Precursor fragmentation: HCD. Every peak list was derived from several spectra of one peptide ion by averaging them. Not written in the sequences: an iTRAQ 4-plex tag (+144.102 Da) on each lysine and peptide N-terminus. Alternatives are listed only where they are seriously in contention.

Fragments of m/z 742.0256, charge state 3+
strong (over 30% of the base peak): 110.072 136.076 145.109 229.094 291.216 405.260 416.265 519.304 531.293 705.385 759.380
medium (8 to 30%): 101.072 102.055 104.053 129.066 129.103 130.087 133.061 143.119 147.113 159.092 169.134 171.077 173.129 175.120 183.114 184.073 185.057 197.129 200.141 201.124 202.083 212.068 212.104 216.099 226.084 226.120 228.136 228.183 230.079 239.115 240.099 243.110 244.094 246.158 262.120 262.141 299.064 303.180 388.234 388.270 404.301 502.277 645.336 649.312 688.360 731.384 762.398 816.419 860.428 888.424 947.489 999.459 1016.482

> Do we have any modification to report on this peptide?
No reportable modification.

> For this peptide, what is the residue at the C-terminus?
Lysine, symbol K.

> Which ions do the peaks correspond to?
291.216 [y1 +K] | 405.260 [y2 +N] | 519.304 [y3 +N] | 705.385 [y4 +W] | 947.489 [y6 +NQ] | 246.158 [b1 +T] | 303.180 [b2 +G] | 416.265 [b3 +I] | 531.293 [b4 +D] | 645.336 [b5 +N] | 759.380 [b6 +N] | 888.424 [b7 +E] | 1016.482 [b8 +Q] | 388.234 [y2-NH3] | 502.277 [y3-NH3] | 688.360 [y4-NH3] | 816.419 [y5-NH3] | 999.459 [b8-NH3] | 388.270 [a3] | 731.384 [a6] | 860.428 [a7] | 202.083 [DN-CO internal] | 216.099 [NE-CO internal] | 226.084 [NE-H2O internal] | 229.094 [NN internal] | 230.079 [DN internal] | 243.110 [NQ internal] | 244.094 [NE internal] | 262.120 [FN internal] | 101.072 [immonium Q] | 102.055 [immonium E] | 159.092 [immonium W] | 145.109 [cleaved tag]

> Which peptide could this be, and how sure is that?
TGIDNNEQFNNQWNNK
Conf.: 0.99

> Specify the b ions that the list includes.
b1, b2, b3, b4, b5, b6, b7 and b8.

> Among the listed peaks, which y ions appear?
y1, y2, y3, y4 and y6.